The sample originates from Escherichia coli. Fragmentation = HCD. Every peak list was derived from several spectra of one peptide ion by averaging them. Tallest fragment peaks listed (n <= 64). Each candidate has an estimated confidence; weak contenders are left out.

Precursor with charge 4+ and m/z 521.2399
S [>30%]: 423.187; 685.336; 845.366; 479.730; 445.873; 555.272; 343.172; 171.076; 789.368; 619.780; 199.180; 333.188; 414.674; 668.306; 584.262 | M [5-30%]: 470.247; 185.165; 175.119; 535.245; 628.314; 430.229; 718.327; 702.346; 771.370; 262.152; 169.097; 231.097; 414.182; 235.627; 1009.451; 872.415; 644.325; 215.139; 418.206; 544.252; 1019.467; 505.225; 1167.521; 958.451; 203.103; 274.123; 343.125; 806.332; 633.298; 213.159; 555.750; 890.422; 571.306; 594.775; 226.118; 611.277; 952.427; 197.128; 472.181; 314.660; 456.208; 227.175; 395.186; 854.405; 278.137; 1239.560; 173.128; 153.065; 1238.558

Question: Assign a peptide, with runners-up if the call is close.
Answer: VLSMGDFS[Carbamidomethyl]TELC[Carbamidomethyl]GGTHASR (99%)

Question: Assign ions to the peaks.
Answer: 175.12 is y1, 262.15 is y2, 333.19 is y3, 470.25 is y4, 235.63 is y4 2+, 628.31 is y6, 314.66 is y6 2+, 685.34 is y7, 343.17 is y7 2+, 845.37 is y8, 423.19 is y8 2+, 958.45 is y9, 479.73 is y9 2+, 544.25 is y10 2+, 594.78 is y11 2+, 213.16 is b2, 668.31 is y7-NH3, 414.18 is y8-H2O 2+, 414.67 is y8-NH3 2+, 535.25 is y10-H2O 2+, 185.17 is a2, 203.10 is internal-TE-CO, 231.10 is internal-TE, 274.12 is internal-LC[Carbamidomethyl]

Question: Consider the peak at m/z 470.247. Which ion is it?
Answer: Peak at m/z 470.247, assigned y4: the last 4 residues (HASR), charge 1+.

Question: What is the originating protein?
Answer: Alanine--tRNA ligase (alaS, P00957), residues 655 to 673.

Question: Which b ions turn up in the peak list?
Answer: b2.